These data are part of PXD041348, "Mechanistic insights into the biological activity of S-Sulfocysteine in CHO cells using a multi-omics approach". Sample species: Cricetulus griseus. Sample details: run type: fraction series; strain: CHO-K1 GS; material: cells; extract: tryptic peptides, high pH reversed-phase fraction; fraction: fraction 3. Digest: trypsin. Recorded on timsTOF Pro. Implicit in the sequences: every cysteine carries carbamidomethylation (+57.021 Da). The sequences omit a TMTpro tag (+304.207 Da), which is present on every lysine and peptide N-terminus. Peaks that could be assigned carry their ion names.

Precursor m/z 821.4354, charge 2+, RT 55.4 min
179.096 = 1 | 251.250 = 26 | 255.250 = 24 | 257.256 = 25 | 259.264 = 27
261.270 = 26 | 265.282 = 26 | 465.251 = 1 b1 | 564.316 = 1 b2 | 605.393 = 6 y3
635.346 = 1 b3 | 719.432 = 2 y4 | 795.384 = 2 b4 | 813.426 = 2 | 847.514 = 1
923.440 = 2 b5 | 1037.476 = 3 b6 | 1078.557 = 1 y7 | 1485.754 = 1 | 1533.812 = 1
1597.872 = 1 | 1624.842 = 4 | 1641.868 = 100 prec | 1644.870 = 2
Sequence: CVACQNPGK - 90%
Formula: C56[13C]14H118N16[15N]4O20S2
Calculated mass: 1640.8624 Da
Intensity explained: 42%
Bonds covered: 6 of 8